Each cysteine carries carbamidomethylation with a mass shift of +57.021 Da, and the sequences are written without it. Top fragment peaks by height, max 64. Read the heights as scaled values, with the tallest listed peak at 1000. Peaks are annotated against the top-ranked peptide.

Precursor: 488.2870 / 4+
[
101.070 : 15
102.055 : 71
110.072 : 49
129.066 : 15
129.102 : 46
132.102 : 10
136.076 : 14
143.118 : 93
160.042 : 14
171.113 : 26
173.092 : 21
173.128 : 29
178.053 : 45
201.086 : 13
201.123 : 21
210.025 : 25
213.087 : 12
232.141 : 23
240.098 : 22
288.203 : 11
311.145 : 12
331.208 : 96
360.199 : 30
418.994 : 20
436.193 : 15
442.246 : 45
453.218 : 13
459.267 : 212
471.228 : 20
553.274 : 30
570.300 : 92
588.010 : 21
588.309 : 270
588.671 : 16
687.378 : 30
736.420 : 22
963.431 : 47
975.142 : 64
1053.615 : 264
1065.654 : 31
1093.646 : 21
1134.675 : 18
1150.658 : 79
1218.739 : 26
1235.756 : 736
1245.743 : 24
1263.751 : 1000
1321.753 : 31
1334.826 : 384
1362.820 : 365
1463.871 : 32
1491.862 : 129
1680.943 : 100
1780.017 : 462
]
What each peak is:
y3 331.21
y4 459.27
y5 588.31
y6 687.38
y16 1780.02
b2 171.11
b10 1053.62
b11 1150.66
b12 1263.75
b13 1362.82
b14 1491.86
y5-H2O 570.30
b12-H2O 1245.74
a2 143.12
a12 1235.76
a13 1334.83
a14 1463.87
LS-CO internal 173.13
LS internal 201.12
EQGR internal 471.23
Q immonium 101.07
E immonium 102.06
Interpretation: GLSAIRERLGPLVEQGRV (0.90)
Molecular formula: C84H148N28O25 | Precursor mass error: +0.9 ppm | Share of listed intensity explained: 83% | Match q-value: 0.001 | Order taken from the database: G1-L2, S3-G10, G16-V18

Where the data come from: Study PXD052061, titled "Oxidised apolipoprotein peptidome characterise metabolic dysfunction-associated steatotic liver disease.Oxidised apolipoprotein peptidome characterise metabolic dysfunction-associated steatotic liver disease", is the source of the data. The material is from Homo sapiens. The peptides were not produced by a protease digestion step. Instrument used: Q Exactive.